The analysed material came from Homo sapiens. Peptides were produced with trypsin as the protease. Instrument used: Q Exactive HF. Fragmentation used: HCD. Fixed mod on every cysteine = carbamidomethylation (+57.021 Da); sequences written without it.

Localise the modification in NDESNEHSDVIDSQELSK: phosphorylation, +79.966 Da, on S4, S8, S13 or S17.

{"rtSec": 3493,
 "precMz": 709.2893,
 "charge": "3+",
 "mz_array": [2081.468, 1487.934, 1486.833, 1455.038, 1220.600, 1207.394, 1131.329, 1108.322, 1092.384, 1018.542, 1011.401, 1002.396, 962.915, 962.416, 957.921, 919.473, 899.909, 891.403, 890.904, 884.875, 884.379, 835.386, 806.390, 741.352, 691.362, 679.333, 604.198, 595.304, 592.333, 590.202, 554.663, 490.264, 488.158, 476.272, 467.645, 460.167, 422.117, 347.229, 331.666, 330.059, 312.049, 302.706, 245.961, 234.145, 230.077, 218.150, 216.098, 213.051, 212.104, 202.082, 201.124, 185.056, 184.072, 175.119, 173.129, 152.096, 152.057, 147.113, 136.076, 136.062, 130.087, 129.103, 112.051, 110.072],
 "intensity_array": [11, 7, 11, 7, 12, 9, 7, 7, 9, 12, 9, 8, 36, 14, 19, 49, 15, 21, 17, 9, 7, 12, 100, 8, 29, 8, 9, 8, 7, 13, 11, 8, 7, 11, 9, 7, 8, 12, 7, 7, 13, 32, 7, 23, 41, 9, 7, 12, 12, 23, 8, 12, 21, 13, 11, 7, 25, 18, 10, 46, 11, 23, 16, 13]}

The modification is assigned to S4: NDES(ph)NEHSDVIDSQELSK. The fragment evidence, y12²⁺ at 679.333 and y11 at 1220.600, agrees with S4 but not with S8. y6 at 691.362, y7 at 806.390 and y8 at 919.473: consistent with S4, not with S13. Ion evidence (y6 at 691.362, y7 at 806.390 and y8 at 919.473) fits S4, not S17.

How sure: near certain
Labelled peaks: 110.072 imm. H, 129.103 y1-H2O, 130.087 y1-NH3, 147.113 y1, 173.129 internal-LS-CO, 201.124 internal-LS, 202.082 a2, 213.051 b2-NH3, 216.098 internal-SQ, 230.077 b2, 234.145 y2, 347.229 y3, 460.167 internal-DSQE, 476.272 y4, 554.663 b9²⁺, 604.198 b10²⁺, 679.333 y12²⁺, 691.362 y6, 806.390 y7, 835.386 y15-H3PO4²⁺, 884.379 y15²⁺, 884.875 y15²⁺+i, 899.909 y16-H3PO4²⁺, 919.473 y8, 1018.542 y9, 1108.322 b9, 1207.394 b10, 1220.600 y11